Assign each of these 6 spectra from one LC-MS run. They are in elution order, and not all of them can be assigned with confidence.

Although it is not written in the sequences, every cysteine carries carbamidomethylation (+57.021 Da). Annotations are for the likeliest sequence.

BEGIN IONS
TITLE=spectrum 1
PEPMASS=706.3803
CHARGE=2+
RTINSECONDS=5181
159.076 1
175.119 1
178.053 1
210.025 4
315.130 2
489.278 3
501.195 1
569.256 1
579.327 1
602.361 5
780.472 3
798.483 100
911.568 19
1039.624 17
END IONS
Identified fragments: [(175.119, "y1 +R"), (489.278, "y5"), (602.361, "y6 +I"), (798.483, "y8 +PV"), (911.568, "y9 +L"), (1039.624, "y10 +Q"), (501.195, "b5"), (780.472, "y8-H2O"), (159.076, "a2"), (315.130, "internal N(+0.98)AQ")]
Putative peptide: ADN(+0.98)AQLPVIGSAVR, fair, 80% / something unlisted, speculative, 20%
Precursor neutral mass: 1410.746 Da

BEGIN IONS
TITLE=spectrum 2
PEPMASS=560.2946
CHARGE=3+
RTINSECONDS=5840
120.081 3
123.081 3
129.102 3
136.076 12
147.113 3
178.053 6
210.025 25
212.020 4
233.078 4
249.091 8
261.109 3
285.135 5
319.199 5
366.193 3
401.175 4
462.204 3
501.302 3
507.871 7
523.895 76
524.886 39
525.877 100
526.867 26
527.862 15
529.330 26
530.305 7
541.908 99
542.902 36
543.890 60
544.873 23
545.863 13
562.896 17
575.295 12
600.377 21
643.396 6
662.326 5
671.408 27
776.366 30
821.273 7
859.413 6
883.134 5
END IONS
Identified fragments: [(147.113, "y1 +K"), (530.305, "y4 +HFV"), (643.396, "y5 +I"), (575.295, "b4"), (662.326, "b5 +S"), (776.366, "b6 +N"), (462.204, "b7++ +M(+15.99)"), (129.102, "y1-H2O"), (120.081, "imm(F)")]
Putative peptide: RLW(+3.99)DSNM(+15.99)LIHFVK, speculative, 35% / something unlisted, fair, 65%
Precursor neutral mass: 1677.862 Da

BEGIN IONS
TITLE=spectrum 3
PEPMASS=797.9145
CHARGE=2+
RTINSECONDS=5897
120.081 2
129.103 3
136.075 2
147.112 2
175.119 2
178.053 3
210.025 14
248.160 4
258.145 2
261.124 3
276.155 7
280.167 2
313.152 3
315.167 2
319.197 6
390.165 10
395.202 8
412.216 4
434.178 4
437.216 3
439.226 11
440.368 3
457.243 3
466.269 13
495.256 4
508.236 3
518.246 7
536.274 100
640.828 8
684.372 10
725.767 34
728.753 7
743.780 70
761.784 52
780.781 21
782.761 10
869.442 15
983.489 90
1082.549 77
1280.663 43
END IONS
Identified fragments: [(147.112, "y1 +K"), (248.160, "y2 +T"), (319.197, "y3 +A"), (466.269, "y4 +F"), (684.372, "y6 +FA"), (869.442, "y8 +NA"), (983.489, "y9 +N"), (1082.549, "y10 +V"), (1280.663, "y12 +PT"), (640.828, "y12++"), (315.167, "b3 +LSN"), (412.216, "b4 +P"), (129.103, "y1-H2O"), (495.256, "b5-H2O"), (313.152, "internal NPT"), (437.216, "internal AFAF"), (120.081, "imm(F)")]
Putative peptide: LSNPTVNNAFAFATK, firm, 99%
Precursor error: -0.4 ppm; Matched intensity: 43%; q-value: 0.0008; Precursor neutral mass: 1593.814 Da; Peptide ends: one end was not made by the enzyme

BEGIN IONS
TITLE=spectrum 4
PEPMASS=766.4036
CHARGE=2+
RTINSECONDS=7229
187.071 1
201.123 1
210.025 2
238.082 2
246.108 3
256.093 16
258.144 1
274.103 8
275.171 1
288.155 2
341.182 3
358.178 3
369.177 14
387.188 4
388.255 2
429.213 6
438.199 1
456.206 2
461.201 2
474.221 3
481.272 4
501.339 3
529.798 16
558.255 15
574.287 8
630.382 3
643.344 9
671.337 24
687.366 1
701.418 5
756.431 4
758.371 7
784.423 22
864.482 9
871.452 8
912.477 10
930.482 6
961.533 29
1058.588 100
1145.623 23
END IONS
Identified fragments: [(275.171, "y2 +QK"), (388.255, "y3 +I"), (501.339, "y4 +L"), (630.382, "y5 +E"), (701.418, "y6 +A"), (864.482, "y7 +Y"), (961.533, "y8 +P"), (481.272, "y8++"), (1058.588, "y9 +P"), (529.798, "y9++"), (1145.623, "y10 +S"), (187.071, "b2 +(+27.99)-SA"), (274.103, "b3 +S"), (387.188, "b4 +L"), (474.221, "b5 +S"), (258.144, "y2-NH3"), (256.093, "b3-H2O"), (369.177, "b4-H2O"), (456.206, "b5-H2O"), (246.108, "a3"), (201.123, "internal SL"), (288.155, "internal SLS"), (358.178, "internal PPY"), (429.213, "internal PPYA"), (461.201, "internal PYAE"), (558.255, "internal PPYAE"), (574.287, "internal PYAEL"), (671.337, "internal PPYAEL"), (687.366, "internal PYAELI")]
Putative peptide: (+27.99)-SASLSPPYAELIQK, fair, 70% / S(+27.99)ASLSPPYAELIQK, speculative, 15% / SAS(+27.99)LSPPYAELIQK, speculative, 5%
From protein: Betaine lipid synthase (BTA1, Q6DN05); Precursor neutral mass: 1530.793 Da

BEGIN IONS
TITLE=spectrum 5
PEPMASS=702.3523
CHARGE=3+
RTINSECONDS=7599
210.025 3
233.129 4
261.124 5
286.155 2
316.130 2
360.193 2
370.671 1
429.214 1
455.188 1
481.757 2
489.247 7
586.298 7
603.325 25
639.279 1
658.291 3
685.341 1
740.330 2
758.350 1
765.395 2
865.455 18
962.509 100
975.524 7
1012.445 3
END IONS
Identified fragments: [(603.325, "y4"), (865.455, "y6 +YV"), (962.509, "y7 +P"), (481.757, "y7++"), (286.155, "b2 +VW"), (758.350, "b6"), (489.247, "y3-NH3"), (586.298, "y4-NH3"), (740.330, "b6-H2O"), (1012.445, "b9-H2O"), (233.129, "internal PY-CO"), (261.124, "internal PY"), (316.130, "internal WE"), (360.193, "internal PYV"), (429.214, "internal PW(+31.99)L")]
Putative peptide: VWEQNTQGSIPYVPW(+31.99)LR, speculative, 35% / something unlisted, fair, 65%
Precursor neutral mass: 2104.035 Da

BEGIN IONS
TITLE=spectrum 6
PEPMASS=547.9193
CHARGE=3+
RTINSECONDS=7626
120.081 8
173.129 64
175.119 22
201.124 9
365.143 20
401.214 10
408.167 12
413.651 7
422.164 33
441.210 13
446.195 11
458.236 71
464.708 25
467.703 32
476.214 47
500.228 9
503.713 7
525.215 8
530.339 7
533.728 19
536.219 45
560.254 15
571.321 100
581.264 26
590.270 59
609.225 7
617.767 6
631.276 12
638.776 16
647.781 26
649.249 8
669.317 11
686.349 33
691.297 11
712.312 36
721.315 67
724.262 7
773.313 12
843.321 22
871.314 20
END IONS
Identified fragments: [(175.119, "y1 +R"), (401.214, "y3 +PE"), (458.236, "y4 +G"), (571.321, "y5 +I"), (686.349, "y6 +D"), (533.728, "y9++ +D(+37.95)NI"), (590.270, "y10++ +I"), (647.781, "y11++ +D"), (721.315, "y12++ +F"), (201.124, "b2 +SI"), (843.321, "b7"), (441.210, "y4-NH3"), (669.317, "y6-NH3"), (525.215, "y9-NH3++"), (581.264, "y10-H2O++"), (638.776, "y11-H2O++"), (712.312, "y12-H2O++"), (173.129, "a2"), (120.081, "imm(F)")]
Putative peptide: SIFDIDNIDIGPER with a calcium ion in place of two protons (+37.947 Da); the site is not settled, good, 90%
From protein: Betaine lipid synthase (BTA1, Q6DN05); Precursor neutral mass: 1640.736 Da

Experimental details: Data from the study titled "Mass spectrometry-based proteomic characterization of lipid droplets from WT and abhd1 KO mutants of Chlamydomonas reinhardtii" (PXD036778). Sample organism: Chlamydomonas reinhardtii. Lipid droplets were isolated from nitrogen-starved Chlamydomonas reinhardtii wild type and two abhd1 insertional knockout mutants. Label-free proteomics compares the LD protein composition between the mutants and wild type, with three replicates each. Recorded for this sample: material: isolated lipid droplets; treatment: nitrogen starvation; genotype: abhd1-1 knockout. enzyme=trypsin. Run on Q Exactive HF.